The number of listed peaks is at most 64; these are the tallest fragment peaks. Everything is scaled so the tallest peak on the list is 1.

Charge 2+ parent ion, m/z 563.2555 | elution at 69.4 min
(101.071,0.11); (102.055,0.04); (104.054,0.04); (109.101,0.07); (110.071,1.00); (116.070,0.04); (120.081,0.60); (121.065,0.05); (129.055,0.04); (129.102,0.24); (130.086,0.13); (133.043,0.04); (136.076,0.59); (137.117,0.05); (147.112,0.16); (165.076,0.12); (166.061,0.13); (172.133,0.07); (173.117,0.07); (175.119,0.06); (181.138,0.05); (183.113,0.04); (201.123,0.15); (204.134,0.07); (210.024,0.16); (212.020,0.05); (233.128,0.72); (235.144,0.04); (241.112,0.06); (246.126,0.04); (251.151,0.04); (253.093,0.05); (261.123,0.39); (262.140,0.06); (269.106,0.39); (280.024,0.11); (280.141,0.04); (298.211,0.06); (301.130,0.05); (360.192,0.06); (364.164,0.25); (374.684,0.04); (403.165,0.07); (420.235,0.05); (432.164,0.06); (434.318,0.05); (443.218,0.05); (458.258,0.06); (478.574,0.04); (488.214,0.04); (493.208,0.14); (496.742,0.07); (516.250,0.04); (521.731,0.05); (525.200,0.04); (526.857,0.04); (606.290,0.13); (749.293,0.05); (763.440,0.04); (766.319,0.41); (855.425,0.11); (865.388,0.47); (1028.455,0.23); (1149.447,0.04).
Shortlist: {"PYVC(+57.02)LEC(+57.02)GK": "fair, 70%", "PYVC(+57.02)IQ(+0.98)C(+57.02)GK": "speculative, 20%"}
Matched peaks (first sequence):
102.06  immonium E
129.10  y1-H2O
130.09  y1-NH3
133.04  immonium C(cam)
136.08  immonium Y
147.11  y1
204.13  y2
233.13  a2
261.12  b2
360.19  b3
364.16  y3
403.17  C(+57.02)LE internal
493.21  y4
606.29  y5
749.29  y6-NH3
766.32  y6
865.39  y7
1028.46  y8

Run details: This one is from Homo sapiens. The proteins underwent trypsin digestion. Ions fragmented via HCD.